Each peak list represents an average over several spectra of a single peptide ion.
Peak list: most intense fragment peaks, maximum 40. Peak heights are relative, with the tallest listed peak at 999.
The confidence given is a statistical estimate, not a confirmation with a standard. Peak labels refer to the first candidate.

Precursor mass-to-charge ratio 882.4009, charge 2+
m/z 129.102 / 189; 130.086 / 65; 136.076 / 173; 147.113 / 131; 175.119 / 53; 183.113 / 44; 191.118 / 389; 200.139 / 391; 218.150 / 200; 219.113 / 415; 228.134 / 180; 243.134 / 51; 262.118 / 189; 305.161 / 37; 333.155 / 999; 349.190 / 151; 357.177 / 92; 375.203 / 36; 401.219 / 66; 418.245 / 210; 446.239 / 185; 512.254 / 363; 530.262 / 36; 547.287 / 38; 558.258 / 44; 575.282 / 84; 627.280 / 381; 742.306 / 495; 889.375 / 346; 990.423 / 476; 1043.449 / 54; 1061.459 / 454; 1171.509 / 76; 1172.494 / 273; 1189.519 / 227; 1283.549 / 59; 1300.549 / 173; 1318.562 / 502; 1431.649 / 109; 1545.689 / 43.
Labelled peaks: 129.102 = y1-H2O, 130.086 = y1-NH3, 136.076 = immonium Y, 147.113 = y1, 191.118 = a2, 200.139 = y2-H2O, 218.150 = y2, 219.113 = b2, 228.134 = internal NI, 243.134 = internal IE, 262.118 = internal FN, 305.161 = a3, 333.155 = b3, 349.190 = y3, 357.177 = internal NIE, 375.203 = internal FNI, 418.245 = a4, 446.239 = b4, 512.254 = y4, 547.287 = a5, 558.258 = b5-NH3, 575.282 = b5, 627.280 = y5, 742.306 = y6, 889.375 = y7, 990.423 = y8, 1043.449 = y9-H2O, 1061.459 = y9, 1171.509 = y10-H2O, 1172.494 = y10-NH3, 1189.519 = y10, 1300.549 = y11-H2O, 1318.562 = y11, 1431.649 = y12, 1545.689 = y13
ID: AFNIEQATFN[+0.9840]DYMAK
Chance of being right: 99%
Runners-up: none close
Molecular formula: C79H114N18O26S | Intensity explained: 97% | Bond coverage: 13 of 14 | Organism: Escherichia coli | Order not shown by the fragments: A1-F2

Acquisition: The sample is from Escherichia coli. Note that fragmentation was by HCD.